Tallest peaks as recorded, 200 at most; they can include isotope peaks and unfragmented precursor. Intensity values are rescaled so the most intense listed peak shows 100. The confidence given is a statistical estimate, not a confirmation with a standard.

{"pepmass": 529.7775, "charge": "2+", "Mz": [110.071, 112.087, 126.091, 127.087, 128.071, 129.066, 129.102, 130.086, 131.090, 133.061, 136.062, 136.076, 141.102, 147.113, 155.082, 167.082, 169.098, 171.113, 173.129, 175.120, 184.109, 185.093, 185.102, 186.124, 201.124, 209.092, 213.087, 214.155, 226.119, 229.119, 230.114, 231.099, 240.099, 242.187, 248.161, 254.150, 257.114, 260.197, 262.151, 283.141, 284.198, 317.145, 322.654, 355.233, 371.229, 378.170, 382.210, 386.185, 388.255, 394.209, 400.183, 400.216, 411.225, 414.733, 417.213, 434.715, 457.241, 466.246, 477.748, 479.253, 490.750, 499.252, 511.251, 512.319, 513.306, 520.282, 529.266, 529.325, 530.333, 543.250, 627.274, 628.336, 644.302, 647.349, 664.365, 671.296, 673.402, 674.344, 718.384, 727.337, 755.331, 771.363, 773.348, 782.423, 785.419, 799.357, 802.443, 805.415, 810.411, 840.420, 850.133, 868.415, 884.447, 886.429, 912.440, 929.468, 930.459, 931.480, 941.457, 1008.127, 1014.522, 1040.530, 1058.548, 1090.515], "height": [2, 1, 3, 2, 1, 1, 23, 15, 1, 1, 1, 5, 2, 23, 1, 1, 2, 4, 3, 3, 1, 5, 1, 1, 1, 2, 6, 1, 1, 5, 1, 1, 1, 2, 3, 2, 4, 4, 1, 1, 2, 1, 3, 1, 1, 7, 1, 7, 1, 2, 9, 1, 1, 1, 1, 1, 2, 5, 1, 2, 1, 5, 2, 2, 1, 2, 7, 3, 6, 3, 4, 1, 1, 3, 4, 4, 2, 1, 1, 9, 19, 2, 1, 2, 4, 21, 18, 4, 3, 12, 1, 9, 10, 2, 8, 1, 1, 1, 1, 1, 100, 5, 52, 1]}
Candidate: [+26.0157]-TEEREQIK
Confidence: 0.80
Other contenders: anything else, 0.20
Measured neutral mass: 1057.540 Da
Matched peaks: 112.087 (immonium R-NH3), 128.071 (b1), 129.102 (y1-H2O), 130.086 (y1-NH3), 131.090 (y1-NH3 13C), 147.113 (y1), 229.119 (a2), 242.187 (y2-H2O), 257.114 (b2), 260.197 (y2), 371.229 (y3-NH3), 388.255 (y3), 400.183 (b6^2+), 457.241 (y7-H2O^2+), 466.246 (y7^2+), 543.250 (int EREQ), 671.296 (b5), 673.402 (y5), 771.363 (a6), 785.419 (y6-NH3), 799.357 (b6), 802.443 (y6), 884.447 (a7), 912.440 (b7), 931.480 (y7), 1058.548 (parent)

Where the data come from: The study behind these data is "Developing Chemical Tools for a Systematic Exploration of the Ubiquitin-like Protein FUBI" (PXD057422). organism=Homo sapiens. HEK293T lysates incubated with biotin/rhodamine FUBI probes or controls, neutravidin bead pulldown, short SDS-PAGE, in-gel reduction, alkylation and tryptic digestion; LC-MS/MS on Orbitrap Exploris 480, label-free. The sample: strain: HEK293T; material: cell lysate pulldown; extract: neutravidin affinity pulldown. The proteins had been digested by trypsin. Measured on Orbitrap Exploris 480. The software merged each recognised isotope cluster into one peak at charge 1.